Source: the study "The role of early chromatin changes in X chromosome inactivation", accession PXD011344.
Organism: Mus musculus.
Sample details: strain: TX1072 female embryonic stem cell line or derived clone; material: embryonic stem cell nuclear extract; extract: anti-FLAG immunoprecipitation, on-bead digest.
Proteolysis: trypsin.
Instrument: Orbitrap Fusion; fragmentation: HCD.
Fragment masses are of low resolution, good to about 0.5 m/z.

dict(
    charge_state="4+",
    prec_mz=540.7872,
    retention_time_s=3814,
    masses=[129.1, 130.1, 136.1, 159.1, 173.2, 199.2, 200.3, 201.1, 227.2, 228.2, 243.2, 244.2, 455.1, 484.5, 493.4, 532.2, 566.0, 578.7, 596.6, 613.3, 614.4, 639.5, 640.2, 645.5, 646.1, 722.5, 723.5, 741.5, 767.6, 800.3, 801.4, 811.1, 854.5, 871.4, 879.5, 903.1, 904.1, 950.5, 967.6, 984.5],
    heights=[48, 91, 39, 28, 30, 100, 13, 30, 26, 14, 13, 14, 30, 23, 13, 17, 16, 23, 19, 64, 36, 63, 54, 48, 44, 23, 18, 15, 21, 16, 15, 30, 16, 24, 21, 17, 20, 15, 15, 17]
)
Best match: M[+15.9949]PLPQTGAPGPEVKSPREPR
Confidence: about even, 45%
Competing matches: none of these - about even, 55%
What each peak is: y18+++ 639.5, b13++ 646.1, y3++ 201.1, b4 455.1, b2-H2O 227.2, b11++ 532.2, b19-H2O++ 984.5, y8-H2O 950.5, y6 or b7 741.5